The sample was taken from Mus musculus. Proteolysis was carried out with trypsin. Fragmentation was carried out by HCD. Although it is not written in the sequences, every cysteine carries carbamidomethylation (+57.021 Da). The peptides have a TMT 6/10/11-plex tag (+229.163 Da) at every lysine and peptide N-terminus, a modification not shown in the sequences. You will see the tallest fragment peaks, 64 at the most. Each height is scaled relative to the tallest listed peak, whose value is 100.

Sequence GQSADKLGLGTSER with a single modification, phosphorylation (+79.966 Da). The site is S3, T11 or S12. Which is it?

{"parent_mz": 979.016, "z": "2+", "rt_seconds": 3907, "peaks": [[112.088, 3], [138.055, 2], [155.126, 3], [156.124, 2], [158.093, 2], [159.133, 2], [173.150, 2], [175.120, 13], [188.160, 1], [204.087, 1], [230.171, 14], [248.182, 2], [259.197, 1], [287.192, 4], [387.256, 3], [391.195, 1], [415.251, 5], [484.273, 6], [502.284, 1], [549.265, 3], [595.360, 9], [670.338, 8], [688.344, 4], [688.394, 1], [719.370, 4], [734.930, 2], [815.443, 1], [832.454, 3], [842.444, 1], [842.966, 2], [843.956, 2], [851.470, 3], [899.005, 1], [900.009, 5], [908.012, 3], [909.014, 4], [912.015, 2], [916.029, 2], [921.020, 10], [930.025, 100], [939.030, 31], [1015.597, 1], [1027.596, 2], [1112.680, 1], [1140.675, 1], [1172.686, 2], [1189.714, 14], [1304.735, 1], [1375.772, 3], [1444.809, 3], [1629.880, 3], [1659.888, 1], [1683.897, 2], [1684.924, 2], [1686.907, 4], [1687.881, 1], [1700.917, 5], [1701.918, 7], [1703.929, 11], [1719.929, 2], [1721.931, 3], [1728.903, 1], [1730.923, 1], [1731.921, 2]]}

GQS(+79.97)ADKLGLGTSER, with S3 as the site. y9++ at 595.360, y8 at 832.454 and y9 at 1189.714: consistent with S3, not with T11. A modification at S3 accounts for y9++ at 595.360, y8 at 832.454 and y9 at 1189.714, whereas one at S12 does not.

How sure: 0.99
Fragment annotation: 930.025 (parent-H3PO4++), 1189.714 (y9), 230.171 (intact tag), 175.120 (y1), 595.360 (y9++), 670.338 (b5-H3PO4), 484.273 (b3-H3PO4), 415.251 (b2), 719.370 (y7), 287.192 (b1), 832.454 (y8), 549.265 (y5), 1444.809 (y12-H3PO4), 387.256 (a2), 112.088 (immonium R-NH3), 1375.772 (y11), 842.966 (b13-H3PO4++), 1684.924 (b13-H3PO4), 1172.686 (y9-NH3), 158.093 (y1-NH3), 734.930 (b11-H3PO4++), 1027.596 (b6-H3PO4), 688.394 (y11++), 1304.735 (y10), 391.195 (y3), 1140.675 (b7-H3PO4), 259.197 (a1)